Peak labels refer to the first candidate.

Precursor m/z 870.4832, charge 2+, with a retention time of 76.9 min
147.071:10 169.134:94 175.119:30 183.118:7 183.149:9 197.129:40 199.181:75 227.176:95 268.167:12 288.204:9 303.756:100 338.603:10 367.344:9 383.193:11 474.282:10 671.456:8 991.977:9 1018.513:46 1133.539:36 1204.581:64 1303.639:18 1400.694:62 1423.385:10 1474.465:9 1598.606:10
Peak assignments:
175.119  y1
288.204  y2
474.282  y3
1018.513  y8
1133.539  y9
1204.581  y10
1303.639  y11
1400.694  y12
227.176  b2
199.181  a2
169.134  internal-PV-CO
197.129  internal-PV
268.167  internal-PVA
383.193  internal-PVAD
Matches: {"LLIPVADGMNEIWLR": "99%"}
Mods: none
Mass error: +4.5 ppm
Precursor neutral mass: 1738.952 Da
Order not shown by the fragments: G8-I12

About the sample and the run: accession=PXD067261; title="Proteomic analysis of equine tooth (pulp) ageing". Sample origin: Equus caballus. Proteins were subjected to digestion with trypsin. MS used: Q Exactive HF.